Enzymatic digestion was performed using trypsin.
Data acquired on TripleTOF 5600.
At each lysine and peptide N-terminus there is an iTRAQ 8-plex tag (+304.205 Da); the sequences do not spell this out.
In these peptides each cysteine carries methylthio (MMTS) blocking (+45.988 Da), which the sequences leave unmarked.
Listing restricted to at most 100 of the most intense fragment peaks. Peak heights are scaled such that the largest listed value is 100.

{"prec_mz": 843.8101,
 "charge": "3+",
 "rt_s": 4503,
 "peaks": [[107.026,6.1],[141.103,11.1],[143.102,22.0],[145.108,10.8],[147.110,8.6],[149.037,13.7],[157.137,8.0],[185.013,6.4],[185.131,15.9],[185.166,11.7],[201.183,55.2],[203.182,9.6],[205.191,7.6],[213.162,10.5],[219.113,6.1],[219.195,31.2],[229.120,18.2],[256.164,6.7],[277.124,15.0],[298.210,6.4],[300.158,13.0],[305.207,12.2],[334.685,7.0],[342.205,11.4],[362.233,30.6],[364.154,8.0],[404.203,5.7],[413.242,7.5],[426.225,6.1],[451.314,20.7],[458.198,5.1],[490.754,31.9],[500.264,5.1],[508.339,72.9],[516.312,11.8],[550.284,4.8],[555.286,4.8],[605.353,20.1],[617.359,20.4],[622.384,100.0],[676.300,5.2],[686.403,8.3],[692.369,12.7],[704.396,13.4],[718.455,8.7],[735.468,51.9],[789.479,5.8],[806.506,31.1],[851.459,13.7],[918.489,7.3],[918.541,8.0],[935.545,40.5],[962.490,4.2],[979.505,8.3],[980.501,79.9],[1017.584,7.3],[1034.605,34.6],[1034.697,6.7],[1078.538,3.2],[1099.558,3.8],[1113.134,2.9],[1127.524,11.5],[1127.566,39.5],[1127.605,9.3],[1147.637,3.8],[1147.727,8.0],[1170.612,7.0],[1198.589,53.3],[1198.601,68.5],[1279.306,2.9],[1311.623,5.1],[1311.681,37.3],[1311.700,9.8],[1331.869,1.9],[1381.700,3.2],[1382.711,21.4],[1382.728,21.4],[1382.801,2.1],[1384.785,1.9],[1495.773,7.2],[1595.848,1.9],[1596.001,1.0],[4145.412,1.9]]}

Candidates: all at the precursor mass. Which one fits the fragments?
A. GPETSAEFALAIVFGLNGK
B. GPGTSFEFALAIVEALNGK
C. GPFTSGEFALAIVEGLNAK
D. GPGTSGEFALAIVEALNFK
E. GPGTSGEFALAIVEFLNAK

Answer: B
b and y ion matches: 5 for A, 17 for B, 11 for C, 5 for D and 5 for E.

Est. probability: 0.99
Fragment assignments: 185.17 internal IV-CO | 213.16 internal IV | 219.11 internal FA | 229.12 internal VE | 256.16 internal ALA | 298.21 internal LAI | 300.16 internal VEA | 342.21 internal IVE | 362.23 b_1 | 364.15 internal SFE | 413.24 internal AIVE | 451.31 y_1 | 508.34 y_2 | 516.31 b_3 | 605.35 y_3-NH3 | 617.36 b_4 | 622.38 y_3 | 704.40 b_5 | 735.47 y_4 | 789.48 y_5-NH3 | 806.51 y_5 | 851.46 b_6 | 935.55 y_6 | 962.49 b_7-H2O | 980.50 b_7 | 1017.58 y_7-NH3 | 1034.61 y_7 | 1127.57 b_8 | 1170.61 a_9 | 1198.60 b_9 | 1311.68 b_10 | 1382.73 b_11